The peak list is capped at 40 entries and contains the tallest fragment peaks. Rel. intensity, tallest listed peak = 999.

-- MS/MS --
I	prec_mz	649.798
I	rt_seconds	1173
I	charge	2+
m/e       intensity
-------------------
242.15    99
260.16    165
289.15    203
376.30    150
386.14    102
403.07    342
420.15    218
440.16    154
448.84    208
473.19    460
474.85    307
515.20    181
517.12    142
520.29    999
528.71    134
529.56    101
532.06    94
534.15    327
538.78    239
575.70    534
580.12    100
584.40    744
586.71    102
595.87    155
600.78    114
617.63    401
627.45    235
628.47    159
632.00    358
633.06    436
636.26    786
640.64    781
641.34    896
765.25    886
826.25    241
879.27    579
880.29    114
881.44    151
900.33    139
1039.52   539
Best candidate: (+229.16)-DGAYENC(+57.02)QL
How sure: 0.99
PTMs: a TMT 6/10/11-plex tag on the N-terminus and carbamidomethylation on C7; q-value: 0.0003; From protein: Microfibril-associated glycoprotein 3 (MFAP3, P55082); Protein positions: 354-362; Taxon: Homo sapiens; Precursor neutral mass: 1297.581 Da; Order not fixed by the main ion series: D1-A3, Q8-L9
Marked peaks: {"y2-H2O": 242.15, "y2": 260.16, "y3-NH3": 403.07, "y3": 420.15, "b3": 473.19, "y4-NH3": 517.12, "y4": 534.15, "b4": 636.26, "prec-H2O(2+)": 640.64, "b5": 765.25, "y6": 826.25, "b6": 879.27, "b7": 1039.52}

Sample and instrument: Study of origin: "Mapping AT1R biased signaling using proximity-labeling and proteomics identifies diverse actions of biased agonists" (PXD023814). Material from Homo sapiens was analysed. Sample conditions: material: cells (streptavidin-enriched proximity-labeled proteins); genotype: doxycycline-inducible AT1R-APEX overexpression; extract: biotin-streptavidin enrichment; method: TMT multiplexed labeling, Orbitrap. Proteins were cut into peptides with trypsin. Fragmentation method: CID. MS2 resolution: low (0.5 m/z tolerance).